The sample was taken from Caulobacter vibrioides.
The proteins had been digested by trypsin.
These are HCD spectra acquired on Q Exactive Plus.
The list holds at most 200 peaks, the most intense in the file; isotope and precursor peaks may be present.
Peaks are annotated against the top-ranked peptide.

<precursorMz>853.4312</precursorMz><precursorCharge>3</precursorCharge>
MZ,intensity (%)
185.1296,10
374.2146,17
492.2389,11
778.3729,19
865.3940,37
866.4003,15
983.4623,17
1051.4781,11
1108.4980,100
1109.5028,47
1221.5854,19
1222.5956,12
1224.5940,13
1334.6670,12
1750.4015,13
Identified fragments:
- y3, 374.2146
- y6, 778.3729
- y7, 865.3940
- y8, 1051.4781
- y9, 1108.4980
- y10, 1221.5854
- y11, 1334.6670
- b2, 185.1296
- b10, 983.4623
- b12, 1224.5940
- y7 iso1, 866.4003
- y9 iso1, 1109.5028
- y10 iso1, 1222.5956
Leading candidate: IAADPTDVEALQILGWSC[Carbamidomethyl]MLQAR [0.90]
Mods: carbamidomethylation on C18
Elemental formula: C111H180N30O35S2
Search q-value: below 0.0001
Taxon: Caulobacter vibrioides
Residues whose order the peaks leave open: I1-A2, A3-A10, L11-Q12, C18-L20, Q21-R23